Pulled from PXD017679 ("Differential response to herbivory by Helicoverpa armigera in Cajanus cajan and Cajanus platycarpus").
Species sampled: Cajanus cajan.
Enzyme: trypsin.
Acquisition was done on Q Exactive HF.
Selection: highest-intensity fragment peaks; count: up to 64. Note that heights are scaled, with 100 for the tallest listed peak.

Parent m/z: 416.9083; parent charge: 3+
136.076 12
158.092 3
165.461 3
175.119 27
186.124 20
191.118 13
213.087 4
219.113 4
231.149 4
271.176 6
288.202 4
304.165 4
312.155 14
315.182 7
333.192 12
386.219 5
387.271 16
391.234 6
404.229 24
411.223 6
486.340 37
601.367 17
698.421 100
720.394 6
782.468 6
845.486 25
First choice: FAGKFPDVVLR [99%]
Elemental formula: C60H93N15O14
Calculated mass: 1247.7026 Da
Share of listed intensity explained: 88%
Bonds covered: 8 of 10
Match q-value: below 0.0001
Protein match: Cell wall hydroxyproline-rich glycoprotein (KK1_028945, A0A151S3H6)
Protein's organism: Cajanus cajan
Observed mass: 1247.703 Da
Order not fixed by the main ion series: F1-A2, G3-K4
What each peak is:
mz,ion
175.119,y1
288.202,y2
387.271,y3
486.340,y4
601.367,y5
698.421,y6
845.486,y7
219.113,b2
404.229,b4
158.092,y1-NH3
271.176,y2-NH3
386.219,b4-H2O
191.118,a2
186.124,int. GK
213.087,int. PD
312.155,int. PDV
333.192,int. GKF
411.223,int. PDVV